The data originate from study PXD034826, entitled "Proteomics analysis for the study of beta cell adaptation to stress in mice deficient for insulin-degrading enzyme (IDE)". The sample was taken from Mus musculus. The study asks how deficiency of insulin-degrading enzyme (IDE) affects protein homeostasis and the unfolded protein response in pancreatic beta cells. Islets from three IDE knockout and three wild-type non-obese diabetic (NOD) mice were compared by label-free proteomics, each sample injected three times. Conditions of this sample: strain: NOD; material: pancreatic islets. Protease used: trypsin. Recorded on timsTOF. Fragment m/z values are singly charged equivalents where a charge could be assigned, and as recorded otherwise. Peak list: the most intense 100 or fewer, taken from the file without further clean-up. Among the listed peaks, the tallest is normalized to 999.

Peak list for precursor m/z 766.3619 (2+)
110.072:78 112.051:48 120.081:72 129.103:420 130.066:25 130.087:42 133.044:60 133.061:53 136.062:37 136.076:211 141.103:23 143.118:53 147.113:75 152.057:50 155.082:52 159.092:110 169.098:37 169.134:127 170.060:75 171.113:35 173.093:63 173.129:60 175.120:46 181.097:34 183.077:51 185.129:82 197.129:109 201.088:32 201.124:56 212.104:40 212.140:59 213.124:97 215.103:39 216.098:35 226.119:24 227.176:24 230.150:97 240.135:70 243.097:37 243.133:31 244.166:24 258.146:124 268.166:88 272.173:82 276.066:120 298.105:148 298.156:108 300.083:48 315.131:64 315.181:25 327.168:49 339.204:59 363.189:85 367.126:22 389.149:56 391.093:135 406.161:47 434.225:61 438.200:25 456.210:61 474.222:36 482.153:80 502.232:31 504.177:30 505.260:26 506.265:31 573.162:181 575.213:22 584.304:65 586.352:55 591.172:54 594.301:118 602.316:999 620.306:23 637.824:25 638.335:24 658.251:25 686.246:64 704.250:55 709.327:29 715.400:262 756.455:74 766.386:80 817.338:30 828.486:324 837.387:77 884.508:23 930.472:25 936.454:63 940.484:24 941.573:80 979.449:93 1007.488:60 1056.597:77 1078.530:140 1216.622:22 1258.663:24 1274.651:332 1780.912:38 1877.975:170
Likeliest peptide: EADC(+57.02)DILIPAASEK (confidence 90%)
Mods: carbamidomethylation on C4 | Elemental formula: C64H106N16O25S | Precursor error: -9.3 ppm | Intensity explained: 47% | Bonds covered: 11 of 13 | Termini: one end was not made by the enzyme | Order not shown by the fragments: E1-A2, S12-E13
Peak labels: [(602.316, "y6"), (129.103, "y1-H2O"), (828.486, "y8"), (715.400, "y7"), (573.162, "b5-H2O"), (298.105, "b3-H2O"), (391.093, "internal DC(+57.02)D"), (258.146, "y2-H2O"), (363.189, "y3"), (941.573, "y9"), (1056.597, "y10"), (147.113, "y1"), (240.135, "internal PAA"), (584.304, "y6-H2O"), (686.246, "b6-H2O"), (173.093, "a2"), (456.210, "internal PAASE"), (434.225, "y4"), (133.044, "C(cam) immonium"), (389.149, "internal C(+57.02)DI"), (704.250, "b6"), (591.172, "b5"), (183.077, "b2-H2O"), (327.168, "internal PAAS"), (130.087, "y1-NH3"), (201.088, "b2"), (502.232, "internal C(+57.02)DIL"), (817.338, "b7"), (504.177, "internal DC(+57.02)DI"), (505.260, "y5"), (1216.622, "y11")]